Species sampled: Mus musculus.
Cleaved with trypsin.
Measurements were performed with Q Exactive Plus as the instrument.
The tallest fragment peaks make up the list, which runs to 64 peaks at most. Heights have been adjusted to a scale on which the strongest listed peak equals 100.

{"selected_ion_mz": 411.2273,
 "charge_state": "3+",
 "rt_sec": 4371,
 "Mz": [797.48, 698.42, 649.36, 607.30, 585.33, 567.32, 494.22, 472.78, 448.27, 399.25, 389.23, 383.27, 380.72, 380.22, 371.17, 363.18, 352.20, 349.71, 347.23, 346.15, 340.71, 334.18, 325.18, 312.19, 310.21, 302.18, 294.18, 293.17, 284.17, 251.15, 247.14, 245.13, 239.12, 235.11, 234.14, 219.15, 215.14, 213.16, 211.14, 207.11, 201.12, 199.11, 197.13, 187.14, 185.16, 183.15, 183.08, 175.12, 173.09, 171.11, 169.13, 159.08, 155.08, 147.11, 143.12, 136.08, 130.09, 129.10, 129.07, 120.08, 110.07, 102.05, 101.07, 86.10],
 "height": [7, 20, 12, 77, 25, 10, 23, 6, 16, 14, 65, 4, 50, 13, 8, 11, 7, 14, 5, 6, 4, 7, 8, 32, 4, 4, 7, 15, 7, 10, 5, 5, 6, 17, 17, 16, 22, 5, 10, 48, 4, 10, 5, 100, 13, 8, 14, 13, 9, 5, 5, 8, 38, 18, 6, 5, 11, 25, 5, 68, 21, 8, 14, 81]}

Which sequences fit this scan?
EASFVLHTISK - 99%

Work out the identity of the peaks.
86.10 imm L/I
102.05 a1+
110.07 imm H
120.08 imm F
129.10 y1-H2O+
130.09 y1-NH3+
147.11 y1+
173.09 a2+
183.08 b2-H2O+
234.14 y2+
284.17 y5-H2O++
293.17 y5++
334.18 SFV internal
340.71 y6-H2O++
347.23 y3+
349.71 y6++
352.20 LHT internal
399.25 y7++
448.27 y4+
472.78 y8++
567.32 y5-H2O+
585.33 y5+
698.42 y6+
797.48 y7+

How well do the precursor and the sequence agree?
The calculated m/z equals 411.2276; accordingly, the error equals -0.6 ppm.

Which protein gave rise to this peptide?
Ribosomal protein S6 kinase alpha-1 (Rps6ka1, P18653), residues 500 to 510.